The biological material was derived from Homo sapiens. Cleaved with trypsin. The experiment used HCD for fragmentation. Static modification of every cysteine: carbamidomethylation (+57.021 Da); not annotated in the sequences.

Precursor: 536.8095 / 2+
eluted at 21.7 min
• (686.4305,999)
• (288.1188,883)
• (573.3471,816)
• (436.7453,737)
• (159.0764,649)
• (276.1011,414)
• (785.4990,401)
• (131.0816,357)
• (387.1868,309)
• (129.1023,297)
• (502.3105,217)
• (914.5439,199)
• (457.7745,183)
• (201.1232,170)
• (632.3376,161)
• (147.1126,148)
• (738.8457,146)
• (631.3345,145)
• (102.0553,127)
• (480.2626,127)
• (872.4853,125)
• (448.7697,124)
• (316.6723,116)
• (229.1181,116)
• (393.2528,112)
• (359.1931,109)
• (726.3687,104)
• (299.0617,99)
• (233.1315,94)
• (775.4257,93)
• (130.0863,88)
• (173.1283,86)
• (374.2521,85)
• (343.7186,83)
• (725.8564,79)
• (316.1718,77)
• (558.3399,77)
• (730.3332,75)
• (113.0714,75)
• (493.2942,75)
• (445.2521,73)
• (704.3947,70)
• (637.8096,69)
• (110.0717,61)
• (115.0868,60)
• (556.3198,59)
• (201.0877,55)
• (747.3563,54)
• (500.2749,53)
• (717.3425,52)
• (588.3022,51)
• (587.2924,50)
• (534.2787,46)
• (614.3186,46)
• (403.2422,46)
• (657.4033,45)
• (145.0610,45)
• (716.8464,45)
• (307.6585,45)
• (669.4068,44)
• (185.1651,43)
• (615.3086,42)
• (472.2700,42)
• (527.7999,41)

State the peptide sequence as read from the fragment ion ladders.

Taking the precursor at m/z 536.8095 with its charge of 2+, we get a neutral mass of 1071.604 Da.

Start at 19.018 (water plus a proton) and follow the y series from the C-terminus:
y1 147.1126: +128.0948 = K
y3 374.2521: +227.1395 = a gap (could be A + R, or L/I + N, or Q + V, in either order)
y4 502.3105: +128.0584 = Q
y5 573.3471: +71.0366 = A
y6 686.4305: +113.0834 = L/I
y7 785.4990: +99.0685 = V
y8 914.5439: +129.0449 = E
From: last y ion; to: whole peptide (MH+); difference: 158.07 = a gap (could be A + S, or G + T, in either order)

The b series is read from the N-terminus and starts from a proton (1.007):
b2 159.0764: +158.0691 = a gap (could be A + S, or G + T, in either order)
b3 288.1188: +129.0424 = E
b4 387.1868: +99.0680 = V
b5 500.2749: +113.0881 = L/I

The steps fix {158.0691}EVLAQ{227.1395}K, where a mass stands for residues that they leave open. Read L as L or I.

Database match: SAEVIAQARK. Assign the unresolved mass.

158.0691 = SA (calculated 158.069)
227.1395 = AR (calculated 227.138)
Its calculated mass is 1071.604 Da, and the precursor gives 1071.604.

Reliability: 99%
Assigned peaks: E immonium 102.06 | y1-H2O 129.10 | y1-NH3 130.09 | a2 131.08 | y1 147.11 | b2 159.08 | int(AE) 201.09 | int(EV-CO) 201.12 | int(EV) 229.12 | b3 288.12 | y6^2 343.72 | a4 359.19 | y3 374.25 | b4 387.19 | y7^2 393.25 | y8-H2O^2 448.77 | y8^2 457.77 | y9^2 493.29 | b5 500.27 | y4 502.31 | precursor-H2O^2 527.80 | y5-NH3 556.32 | y5 573.35 | y6-NH3 669.41 | y6 686.43 | y7 785.50 | y8 914.54